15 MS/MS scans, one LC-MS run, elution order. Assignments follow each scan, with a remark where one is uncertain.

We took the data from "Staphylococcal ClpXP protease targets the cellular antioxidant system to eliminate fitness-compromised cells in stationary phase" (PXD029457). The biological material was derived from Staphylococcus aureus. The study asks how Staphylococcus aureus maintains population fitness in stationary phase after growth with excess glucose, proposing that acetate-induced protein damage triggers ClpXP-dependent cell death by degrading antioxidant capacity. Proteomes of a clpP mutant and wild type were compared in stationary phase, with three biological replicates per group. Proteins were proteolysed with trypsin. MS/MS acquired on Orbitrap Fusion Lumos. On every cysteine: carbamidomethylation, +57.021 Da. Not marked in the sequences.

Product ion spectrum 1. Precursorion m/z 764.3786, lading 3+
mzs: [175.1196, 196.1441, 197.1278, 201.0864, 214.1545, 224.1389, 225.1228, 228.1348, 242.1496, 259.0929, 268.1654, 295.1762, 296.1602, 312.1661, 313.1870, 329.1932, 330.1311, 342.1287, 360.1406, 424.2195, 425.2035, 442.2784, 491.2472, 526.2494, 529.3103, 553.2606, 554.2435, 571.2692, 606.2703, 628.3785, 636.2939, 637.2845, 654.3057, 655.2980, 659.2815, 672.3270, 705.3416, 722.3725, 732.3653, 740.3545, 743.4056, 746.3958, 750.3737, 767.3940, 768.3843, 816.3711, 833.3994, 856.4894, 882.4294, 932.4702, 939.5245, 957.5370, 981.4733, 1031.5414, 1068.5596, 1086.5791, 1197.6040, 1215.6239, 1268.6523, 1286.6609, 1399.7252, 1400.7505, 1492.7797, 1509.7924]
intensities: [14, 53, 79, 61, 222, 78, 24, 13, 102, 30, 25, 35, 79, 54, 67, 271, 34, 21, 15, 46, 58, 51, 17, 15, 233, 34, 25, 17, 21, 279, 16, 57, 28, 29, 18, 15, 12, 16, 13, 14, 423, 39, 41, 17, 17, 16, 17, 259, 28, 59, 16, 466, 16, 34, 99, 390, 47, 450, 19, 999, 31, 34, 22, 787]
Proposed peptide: M[Oxidation]GGNTVTVQNLEVVQVDTENK
Match confidence: 90%
Could also be: n/a
Assignments: 491.2472 (y4), 606.2703 (y5 +D), 705.3416 (y6 +V), 833.3994 (y7 +Q), 932.4702 (y8 +V), 1031.5414 (y9 +V), 816.3711 (y7-NH3), 659.2815 (b7-H2O)
Likely co-fragmented peptide: QLAEETIDVSLPGR (2+, m/z 764.40): 175.1196 (y1), 242.1496 (b2), 313.1870 (b3), 329.1932 (y3), 442.2784 (y4), 529.3103 (y5), 571.2692 (b5), 628.3785 (y6), 743.4056 (y7), 856.4894 (y8), 957.5370 (y9), 1086.5791 (y10), 1215.6239 (y11), 1286.6609 (y12)

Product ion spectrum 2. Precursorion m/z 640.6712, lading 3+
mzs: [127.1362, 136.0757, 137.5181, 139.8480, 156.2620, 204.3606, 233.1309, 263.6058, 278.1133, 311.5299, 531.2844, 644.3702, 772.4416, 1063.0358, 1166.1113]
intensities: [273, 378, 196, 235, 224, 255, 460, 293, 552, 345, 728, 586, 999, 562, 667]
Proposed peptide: YNIPQGYQAIQLLQDR
Match confidence: 90%
Could also be: n/a
Assignments: 531.2844 (y4), 644.3702 (y5 +L), 772.4416 (y6 +Q), 278.1133 (b2 +YN), 136.0757 (imm Y)

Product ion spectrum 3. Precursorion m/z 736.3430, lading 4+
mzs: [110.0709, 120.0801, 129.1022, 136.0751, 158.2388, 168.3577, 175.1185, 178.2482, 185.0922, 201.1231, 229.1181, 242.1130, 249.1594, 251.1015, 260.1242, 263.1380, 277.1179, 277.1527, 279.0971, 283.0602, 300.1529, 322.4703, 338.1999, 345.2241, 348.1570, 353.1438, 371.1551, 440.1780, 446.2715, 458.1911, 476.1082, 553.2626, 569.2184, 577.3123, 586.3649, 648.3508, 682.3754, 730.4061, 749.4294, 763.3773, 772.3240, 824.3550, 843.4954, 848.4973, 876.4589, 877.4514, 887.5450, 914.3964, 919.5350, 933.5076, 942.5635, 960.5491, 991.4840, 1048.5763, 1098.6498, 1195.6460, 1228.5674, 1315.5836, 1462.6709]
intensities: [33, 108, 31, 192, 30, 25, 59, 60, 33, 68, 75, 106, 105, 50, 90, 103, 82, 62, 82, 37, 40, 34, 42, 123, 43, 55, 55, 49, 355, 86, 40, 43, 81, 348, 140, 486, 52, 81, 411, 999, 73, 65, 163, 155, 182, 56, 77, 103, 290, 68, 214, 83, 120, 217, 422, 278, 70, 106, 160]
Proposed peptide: ETTGSEFSSNLAAHIDQYDIDAMTGIR
Match confidence: 90%
Could also be: n/a
Assignments: 175.1185 (y1 +R), 345.2241 (y3 +GI), 446.2715 (y4 +T), 577.3123 (y5 +M), 648.3508 (y6 +A), 763.3773 (y7 +D), 876.4589 (y8 +I), 991.4840 (y9 +D), 371.1551 (b4-H2O), 458.1911 (b5-H2O), 242.1130 (internal TTG-H2O), 260.1242 (internal TTG), 300.1529 (internal IDA), 110.0709 (imm H), 120.0801 (imm F), 136.0751 (imm Y)
Likely co-fragmented peptide: YLFEAVYGAGIIR (2+, m/z 736.40): 277.1527 (b2), 553.2626 (b4), 586.3649 (y6), 749.4294 (y7), 848.4973 (y8), 919.5350 (y9), 1048.5763 (y10), 1195.6460 (y11)

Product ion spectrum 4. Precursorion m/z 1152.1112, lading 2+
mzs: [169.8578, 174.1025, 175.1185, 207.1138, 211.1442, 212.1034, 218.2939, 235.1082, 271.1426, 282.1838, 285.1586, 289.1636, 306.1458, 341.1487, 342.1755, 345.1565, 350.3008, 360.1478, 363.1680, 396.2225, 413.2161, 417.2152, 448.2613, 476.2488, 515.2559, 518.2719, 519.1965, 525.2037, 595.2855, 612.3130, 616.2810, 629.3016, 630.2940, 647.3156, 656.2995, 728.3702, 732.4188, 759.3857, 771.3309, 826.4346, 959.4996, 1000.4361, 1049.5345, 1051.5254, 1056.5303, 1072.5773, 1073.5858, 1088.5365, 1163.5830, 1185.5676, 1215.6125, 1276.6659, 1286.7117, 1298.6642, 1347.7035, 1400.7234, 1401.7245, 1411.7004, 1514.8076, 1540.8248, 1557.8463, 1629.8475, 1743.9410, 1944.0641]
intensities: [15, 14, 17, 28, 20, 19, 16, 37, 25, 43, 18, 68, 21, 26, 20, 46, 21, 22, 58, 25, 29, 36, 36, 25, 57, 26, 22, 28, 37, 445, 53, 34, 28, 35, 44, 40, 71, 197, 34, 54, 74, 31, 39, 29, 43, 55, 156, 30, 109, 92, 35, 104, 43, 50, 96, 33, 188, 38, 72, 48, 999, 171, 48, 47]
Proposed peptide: SFAGINGVPIALNTTDTEEIIK
Match confidence: 99%
Could also be: n/a
Assignments: 732.4188 (y6), 1049.5345 (y9 +TTD), 1163.5830 (y10 +N), 1276.6659 (y11 +L), 1347.7035 (y12 +A), 1557.8463 (y14 +PI), 235.1082 (b2 +SF), 306.1458 (b3 +A), 363.1680 (b4 +G), 476.2488 (b5 +I), 647.3156 (b7 +NG), 1540.8248 (y14-NH3), 345.1565 (b4-H2O), 629.3016 (b7-H2O), 630.2940 (b7-NH3), 728.3702 (b8-H2O), 207.1138 (a2), 211.1442 (internal PI), 271.1426 (internal NGV), 282.1838 (internal PIA), 285.1586 (internal GIN), 342.1755 (internal GING)
Likely co-fragmented peptide: QTESNIDIDNVLTVFPPENR (2+, m/z 1151.07): 175.1185 (y1), 289.1636 (y2), 515.2559 (y4), 612.3130 (y5), 759.3857 (y6), 959.4996 (y8), 1072.5773 (y9), 1400.7234 (y12)

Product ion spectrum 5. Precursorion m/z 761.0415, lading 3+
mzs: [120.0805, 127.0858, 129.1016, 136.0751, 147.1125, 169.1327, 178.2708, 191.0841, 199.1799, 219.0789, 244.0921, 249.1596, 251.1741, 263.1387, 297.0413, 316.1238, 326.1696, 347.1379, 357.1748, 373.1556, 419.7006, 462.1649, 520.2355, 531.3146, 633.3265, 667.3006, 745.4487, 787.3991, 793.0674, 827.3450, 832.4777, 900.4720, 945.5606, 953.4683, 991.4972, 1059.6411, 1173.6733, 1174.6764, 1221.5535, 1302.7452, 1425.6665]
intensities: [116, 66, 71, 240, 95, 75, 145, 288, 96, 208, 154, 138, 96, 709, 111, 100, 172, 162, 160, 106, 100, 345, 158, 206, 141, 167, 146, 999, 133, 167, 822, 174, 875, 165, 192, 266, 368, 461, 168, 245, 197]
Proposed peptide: IYNEIANEISSM[Oxidation]IPVEWEK
Match confidence: 85%
Could also be: another sequence or form - 15%
Assignments: 147.1125 (y1 +K), 787.3991 (y6), 900.4720 (y7 +I), 520.2355 (b4), 633.3265 (b5 +I), 129.1016 (y1-H2O), 249.1596 (a2), 136.0751 (imm Y)
Likely co-fragmented peptide: M[Oxidation]AQDIISTIGDLVK (2+, m/z 760.41): 219.0789 (b2), 347.1379 (b3), 462.1649 (b4), 531.3146 (y5), 745.4487 (y7), 832.4777 (y8), 945.5606 (y9), 1173.6733 (y11)

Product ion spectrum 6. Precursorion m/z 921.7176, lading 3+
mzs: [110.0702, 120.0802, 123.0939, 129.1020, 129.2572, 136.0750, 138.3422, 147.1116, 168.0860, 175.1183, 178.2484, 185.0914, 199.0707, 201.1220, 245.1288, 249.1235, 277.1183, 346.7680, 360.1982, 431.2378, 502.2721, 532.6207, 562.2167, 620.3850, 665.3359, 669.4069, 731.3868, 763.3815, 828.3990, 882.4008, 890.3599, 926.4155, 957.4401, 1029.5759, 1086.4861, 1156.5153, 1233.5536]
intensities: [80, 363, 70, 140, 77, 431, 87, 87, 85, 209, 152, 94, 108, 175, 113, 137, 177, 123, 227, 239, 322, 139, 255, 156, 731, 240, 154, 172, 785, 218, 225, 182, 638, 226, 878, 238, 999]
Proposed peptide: GM[Oxidation]FNETCPSFDDIFEEYYAAGQR
Match confidence: 90%
Could also be: n/a
Assignments: 175.1183 (y1 +R), 360.1982 (y3 +GQ), 431.2378 (y4 +A), 502.2721 (y5 +A), 665.3359 (y6 +Y), 828.3990 (y7 +Y), 957.4401 (y8 +E), 1086.4861 (y9 +E), 1233.5536 (y10 +F), 185.0914 (internal PS), 249.1235 (internal FE-CO), 277.1183 (internal FE), 562.2167 (internal PSFDD), 120.0802 (imm F), 136.0750 (imm Y)

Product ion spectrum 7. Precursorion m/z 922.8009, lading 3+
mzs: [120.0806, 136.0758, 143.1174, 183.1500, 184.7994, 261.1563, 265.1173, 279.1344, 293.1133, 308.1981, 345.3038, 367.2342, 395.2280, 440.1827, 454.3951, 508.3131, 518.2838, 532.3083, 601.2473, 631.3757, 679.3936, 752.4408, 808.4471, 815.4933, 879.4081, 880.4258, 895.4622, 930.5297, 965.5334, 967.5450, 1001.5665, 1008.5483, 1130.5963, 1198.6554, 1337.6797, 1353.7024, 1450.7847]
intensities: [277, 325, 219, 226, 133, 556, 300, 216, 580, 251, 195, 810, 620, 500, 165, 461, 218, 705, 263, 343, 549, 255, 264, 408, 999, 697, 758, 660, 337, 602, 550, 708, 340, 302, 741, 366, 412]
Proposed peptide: YEFIGGLSPLAGTTDDQADALVSALNK
Match confidence: 90%
Could also be: n/a
Assignments: 261.1563 (y2 +NK), 532.3083 (y5 +SAL), 631.3757 (y6 +V), 815.4933 (y8 +AL), 930.5297 (y9 +D), 1001.5665 (y10 +A), 293.1133 (b2 +YE), 440.1827 (b3 +F), 1130.5963 (b11-H2O), 265.1173 (a2), 120.0806 (imm F), 136.0758 (imm Y)

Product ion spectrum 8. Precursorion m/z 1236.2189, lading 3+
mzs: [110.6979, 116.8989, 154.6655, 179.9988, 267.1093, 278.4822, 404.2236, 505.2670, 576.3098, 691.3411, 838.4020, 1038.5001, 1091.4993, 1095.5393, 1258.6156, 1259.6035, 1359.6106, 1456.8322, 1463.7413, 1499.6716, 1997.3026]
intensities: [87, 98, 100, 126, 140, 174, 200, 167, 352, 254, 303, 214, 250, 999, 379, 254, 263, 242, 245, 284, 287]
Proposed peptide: NASNESFGYTEDEIVSSDVVGM[Oxidation]TYGSLFDATQTR
Match confidence: 60%
Could also be: another sequence or form - 40%
Assignments: 404.2236 (y3 +QTR), 505.2670 (y4 +T), 576.3098 (y5 +A), 691.3411 (y6 +D), 838.4020 (y7 +F), 1095.5393 (y10 +GSL), 1258.6156 (y11 +Y)

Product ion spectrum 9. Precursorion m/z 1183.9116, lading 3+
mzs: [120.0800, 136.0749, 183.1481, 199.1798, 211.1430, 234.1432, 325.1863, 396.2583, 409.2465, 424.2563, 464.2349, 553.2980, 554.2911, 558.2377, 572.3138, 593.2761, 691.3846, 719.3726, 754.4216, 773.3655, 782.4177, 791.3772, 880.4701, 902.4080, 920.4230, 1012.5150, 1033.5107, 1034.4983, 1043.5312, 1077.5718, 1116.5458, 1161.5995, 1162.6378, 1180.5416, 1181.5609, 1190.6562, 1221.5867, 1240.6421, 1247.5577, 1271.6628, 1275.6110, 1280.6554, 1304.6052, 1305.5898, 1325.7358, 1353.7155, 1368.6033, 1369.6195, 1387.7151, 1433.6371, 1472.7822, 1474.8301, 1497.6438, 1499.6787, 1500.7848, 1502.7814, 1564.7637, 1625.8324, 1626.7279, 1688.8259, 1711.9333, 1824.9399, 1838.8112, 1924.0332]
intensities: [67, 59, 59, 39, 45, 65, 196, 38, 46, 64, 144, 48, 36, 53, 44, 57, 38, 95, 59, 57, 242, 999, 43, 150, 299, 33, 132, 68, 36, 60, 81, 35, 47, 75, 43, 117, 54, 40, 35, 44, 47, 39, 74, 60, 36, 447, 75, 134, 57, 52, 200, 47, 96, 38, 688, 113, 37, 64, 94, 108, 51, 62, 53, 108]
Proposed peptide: LLDFGVHPPTIYFPLNVEEGMM[Oxidation]IEPTETESK
Match confidence: 80%
Could also be: LLDFGVHPPTIYFPLNVEEGM[Oxidation]MIEPTETESK - 15%
Localization is not certain.
Assignments, taking the likeliest candidate: 234.1432 (y2 +SK), 464.2349 (y4 +TE), 593.2761 (y5 +E), 791.3772 (y7 +PT), 920.4230 (y8 +E), 1033.5107 (y9 +I), 1180.5416 (y10 +M[Oxidation]), 1368.6033 (y12 +GM), 1497.6438 (y13 +E), 782.4177 (b7), 1077.5718 (b10 +PPT), 1190.6562 (b11 +I), 1353.7155 (b12 +Y), 1500.7848 (b13 +F), 1924.0332 (b17), 773.3655 (y7-H2O), 902.4080 (y8-H2O), 1116.5458 (y10-CH4SO), 1304.6052 (y12-CH4SO), 1433.6371 (y13-CH4SO), 199.1798 (a2), 754.4216 (a7), 183.1481 (internal PL-CO), 211.1430 (internal PL), 325.1863 (internal PLN), 409.2465 (internal PPTI), 424.2563 (internal PLNV), 553.2980 (internal PLNVE), 558.2377 (internal PTETE), 719.3726 (internal PPTIYF), 120.0800 (imm F), 136.0749 (imm Y)

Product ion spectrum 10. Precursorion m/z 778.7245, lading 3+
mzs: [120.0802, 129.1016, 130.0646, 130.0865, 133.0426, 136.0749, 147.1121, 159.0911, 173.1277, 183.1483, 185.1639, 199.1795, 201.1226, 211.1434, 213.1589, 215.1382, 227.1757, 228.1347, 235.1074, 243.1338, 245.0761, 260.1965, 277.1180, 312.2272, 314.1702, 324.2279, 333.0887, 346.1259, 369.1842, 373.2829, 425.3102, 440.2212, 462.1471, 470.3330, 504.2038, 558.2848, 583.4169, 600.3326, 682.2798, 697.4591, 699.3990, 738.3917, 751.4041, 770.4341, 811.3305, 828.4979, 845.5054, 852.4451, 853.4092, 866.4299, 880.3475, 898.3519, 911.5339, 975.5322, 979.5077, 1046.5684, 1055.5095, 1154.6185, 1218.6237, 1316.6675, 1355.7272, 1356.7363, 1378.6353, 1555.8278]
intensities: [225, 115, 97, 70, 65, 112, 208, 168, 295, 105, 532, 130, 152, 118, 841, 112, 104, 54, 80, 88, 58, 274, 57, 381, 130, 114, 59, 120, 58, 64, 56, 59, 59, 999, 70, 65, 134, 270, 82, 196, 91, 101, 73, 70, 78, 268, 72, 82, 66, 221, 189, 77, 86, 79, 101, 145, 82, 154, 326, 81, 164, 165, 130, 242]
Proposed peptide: VLVITEDWCGDAM[Oxidation]MNLPILK
Match confidence: 98%
Could also be: n/a
Assignments: 147.1121 (y1 +K), 260.1965 (y2 +L), 373.2829 (y3 +I), 470.3330 (y4 +P), 583.4169 (y5 +L), 697.4591 (y6 +N), 828.4979 (y7 +M), 975.5322 (y8 +M[Oxidation]), 1046.5684 (y9 +A), 1218.6237 (y11 +GD), 1378.6353 (y12 +C), 213.1589 (b2 +VL), 312.2272 (b3 +V), 425.3102 (b4 +I), 770.4341 (b7 +TED), 129.1016 (y1-H2O), 130.0865 (y1-NH3), 911.5339 (y8-CH4SO), 1154.6185 (y11-CH4SO), 185.1639 (a2), 183.1483 (internal LP-CO), 199.1795 (internal IL-CO), 211.1434 (internal LP), 215.1382 (internal IT), 227.1757 (internal IL), 228.1347 (internal NL), 245.0761 (internal ED), 324.2279 (internal LPI), 346.1259 (internal TED), 133.0426 (imm C(cam)), 159.0911 (imm W)

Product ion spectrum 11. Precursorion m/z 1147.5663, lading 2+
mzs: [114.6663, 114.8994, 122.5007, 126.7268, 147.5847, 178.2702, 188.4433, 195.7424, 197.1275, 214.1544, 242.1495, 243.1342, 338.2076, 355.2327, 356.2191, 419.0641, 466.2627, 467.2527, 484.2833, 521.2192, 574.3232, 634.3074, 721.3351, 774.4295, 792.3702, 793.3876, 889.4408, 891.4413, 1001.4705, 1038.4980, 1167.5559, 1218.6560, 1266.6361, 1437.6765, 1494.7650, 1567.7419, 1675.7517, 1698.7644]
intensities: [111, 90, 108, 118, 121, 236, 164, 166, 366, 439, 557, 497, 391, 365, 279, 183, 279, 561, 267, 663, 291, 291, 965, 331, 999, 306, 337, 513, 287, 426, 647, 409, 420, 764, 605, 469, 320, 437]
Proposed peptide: QLLELMEGNVEFVASLGSDDK
Match confidence: 99%
Could also be: n/a
Assignments: 521.2192 (y5), 634.3074 (y6 +L), 721.3351 (y7 +S), 792.3702 (y8 +A), 891.4413 (y9 +V), 1038.4980 (y10 +F), 1167.5559 (y11 +E), 1266.6361 (y12 +V), 1437.6765 (y14 +GN), 242.1495 (b2 +QL), 355.2327 (b3 +L), 484.2833 (b4 +E), 338.2076 (b3-NH3), 466.2627 (b4-H2O), 467.2527 (b4-NH3), 214.1544 (a2), 243.1342 (internal LE), 356.2191 (internal LLE)

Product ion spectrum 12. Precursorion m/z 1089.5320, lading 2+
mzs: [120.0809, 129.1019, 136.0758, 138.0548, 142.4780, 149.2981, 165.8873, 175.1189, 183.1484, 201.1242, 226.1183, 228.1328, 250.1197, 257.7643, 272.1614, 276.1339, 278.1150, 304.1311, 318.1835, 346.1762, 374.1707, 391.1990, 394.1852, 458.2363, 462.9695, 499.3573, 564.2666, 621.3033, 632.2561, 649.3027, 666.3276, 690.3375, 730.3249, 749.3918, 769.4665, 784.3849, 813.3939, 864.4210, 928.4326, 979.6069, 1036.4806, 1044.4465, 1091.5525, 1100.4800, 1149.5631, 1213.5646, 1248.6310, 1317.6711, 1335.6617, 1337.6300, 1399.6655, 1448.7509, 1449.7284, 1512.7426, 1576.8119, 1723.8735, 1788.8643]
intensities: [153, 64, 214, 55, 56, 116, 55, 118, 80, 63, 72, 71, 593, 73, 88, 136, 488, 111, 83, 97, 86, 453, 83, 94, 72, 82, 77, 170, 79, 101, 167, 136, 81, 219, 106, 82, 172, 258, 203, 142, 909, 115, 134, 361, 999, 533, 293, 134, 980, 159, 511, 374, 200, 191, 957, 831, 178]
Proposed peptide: NYIFGALSVLGDDYTNM[Oxidation]LR
Match confidence: 99%
Could also be: n/a
Assignments: 175.1189 (y1 +R), 813.3939 (y6), 928.4326 (y7 +D), 1100.4800 (y9 +GD), 1213.5646 (y10 +L), 1399.6655 (y12 +SV), 1512.7426 (y13 +L), 278.1150 (b2 +NY), 391.1990 (b3 +I), 666.3276 (b6 +FGA), 864.4210 (y7-CH4SO), 1036.4806 (y9-CH4SO), 1149.5631 (y10-CH4SO), 1248.6310 (y11-CH4SO), 1335.6617 (y12-CH4SO), 1448.7509 (y13-CH4SO), 1576.8119 (y15-CH4SO), 1723.8735 (y16-CH4SO), 374.1707 (b3-NH3), 649.3027 (b6-NH3), 250.1197 (a2), 272.1614 (internal ALS), 276.1339 (internal FGA), 318.1835 (internal IFG), 120.0809 (imm F), 136.0758 (imm Y)

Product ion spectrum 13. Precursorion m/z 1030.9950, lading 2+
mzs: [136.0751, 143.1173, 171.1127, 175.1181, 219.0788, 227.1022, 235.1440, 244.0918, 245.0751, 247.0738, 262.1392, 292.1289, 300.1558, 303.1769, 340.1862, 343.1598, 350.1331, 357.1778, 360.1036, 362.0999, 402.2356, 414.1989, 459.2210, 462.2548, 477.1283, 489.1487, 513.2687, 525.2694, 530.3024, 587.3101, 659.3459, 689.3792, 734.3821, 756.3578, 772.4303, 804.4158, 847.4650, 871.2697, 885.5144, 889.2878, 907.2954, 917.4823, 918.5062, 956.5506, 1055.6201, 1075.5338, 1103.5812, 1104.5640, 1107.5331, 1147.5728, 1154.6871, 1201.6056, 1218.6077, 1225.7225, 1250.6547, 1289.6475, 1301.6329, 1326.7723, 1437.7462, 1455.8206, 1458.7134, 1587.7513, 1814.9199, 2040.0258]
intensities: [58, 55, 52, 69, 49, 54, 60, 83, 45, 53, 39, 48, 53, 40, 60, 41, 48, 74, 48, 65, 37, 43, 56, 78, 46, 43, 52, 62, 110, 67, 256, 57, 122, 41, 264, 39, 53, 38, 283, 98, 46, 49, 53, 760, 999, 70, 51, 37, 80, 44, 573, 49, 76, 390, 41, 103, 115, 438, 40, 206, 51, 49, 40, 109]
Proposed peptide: DMDDEETAVVALIENIQR
Match confidence: 99%
Could also be: n/a
Assignments: 175.1181 (y1 +R), 303.1769 (y2 +Q), 530.3024 (y4 +NI), 659.3459 (y5 +E), 772.4303 (y6 +I), 885.5144 (y7 +L), 956.5506 (y8 +A), 1055.6201 (y9 +V), 1154.6871 (y10 +V), 1225.7225 (y11 +A), 1326.7723 (y12 +T), 1455.8206 (y13 +E), 1814.9199 (y16 +DDE), 247.0738 (b2 +DM), 362.0999 (b3 +D), 477.1283 (b4 +D), 907.2954 (b8), 889.2878 (b8-H2O), 219.0788 (a2), 143.1173 (internal AV-CO), 171.1127 (internal AV), 244.0918 (internal EN), 245.0751 (internal DE), 357.1778 (internal IEN), 360.1036 (internal DDE), 489.1487 (internal DDEE)

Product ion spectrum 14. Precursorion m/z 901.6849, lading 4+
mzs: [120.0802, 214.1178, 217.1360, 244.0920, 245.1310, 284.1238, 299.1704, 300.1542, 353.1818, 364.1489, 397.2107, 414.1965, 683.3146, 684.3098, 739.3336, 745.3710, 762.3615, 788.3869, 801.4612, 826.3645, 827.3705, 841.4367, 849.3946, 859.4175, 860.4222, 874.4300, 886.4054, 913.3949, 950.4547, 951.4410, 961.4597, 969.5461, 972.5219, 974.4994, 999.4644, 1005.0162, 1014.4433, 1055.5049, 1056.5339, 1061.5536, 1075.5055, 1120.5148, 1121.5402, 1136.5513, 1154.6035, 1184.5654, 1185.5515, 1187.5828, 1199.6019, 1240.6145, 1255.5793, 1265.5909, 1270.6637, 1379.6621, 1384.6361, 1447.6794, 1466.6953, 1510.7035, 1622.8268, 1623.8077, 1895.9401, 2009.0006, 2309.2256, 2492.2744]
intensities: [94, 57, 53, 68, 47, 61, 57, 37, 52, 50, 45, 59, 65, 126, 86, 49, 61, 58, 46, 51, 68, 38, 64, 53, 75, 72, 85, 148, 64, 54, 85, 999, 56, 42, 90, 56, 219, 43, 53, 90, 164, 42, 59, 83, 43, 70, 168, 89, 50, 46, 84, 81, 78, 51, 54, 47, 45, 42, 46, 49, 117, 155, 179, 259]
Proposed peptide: LMEATLEAITFDELVGIQDMGAAGLTSSSSEM[Oxidation]AAK
Match confidence: 90%
Could also be: n/a
Assignments: 739.3336 (y7), 826.3645 (y8 +S), 913.3949 (y9 +S), 1014.4433 (y10 +T), 1184.5654 (y12 +GL), 1255.5793 (y13 +A), 245.1310 (b2 +LM), 788.3869 (b7), 859.4175 (b8 +A), 972.5219 (b9 +I), 762.3615 (y8-CH4SO), 849.3946 (y9-CH4SO), 683.3146 (y15-H2O(2+)), 217.1360 (a2), 120.0802 (imm F)

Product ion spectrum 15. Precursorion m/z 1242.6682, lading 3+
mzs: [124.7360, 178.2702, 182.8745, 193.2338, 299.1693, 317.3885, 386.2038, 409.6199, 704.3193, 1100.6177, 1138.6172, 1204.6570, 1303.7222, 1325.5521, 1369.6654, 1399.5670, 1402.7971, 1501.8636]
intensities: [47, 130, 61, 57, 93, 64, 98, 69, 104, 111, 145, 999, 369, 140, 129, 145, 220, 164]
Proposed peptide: NALSPSQVLEVIVDETNQSTVVVVPDYQLSLAIGK
Match confidence: 60%
Could also be: another sequence or form - 40%
Assignments: 1204.6570 (y11), 1303.7222 (y12 +V), 1402.7971 (y13 +V), 1501.8636 (y14 +V), 299.1693 (b3 +NAL), 386.2038 (b4 +S), 1138.6172 (b11)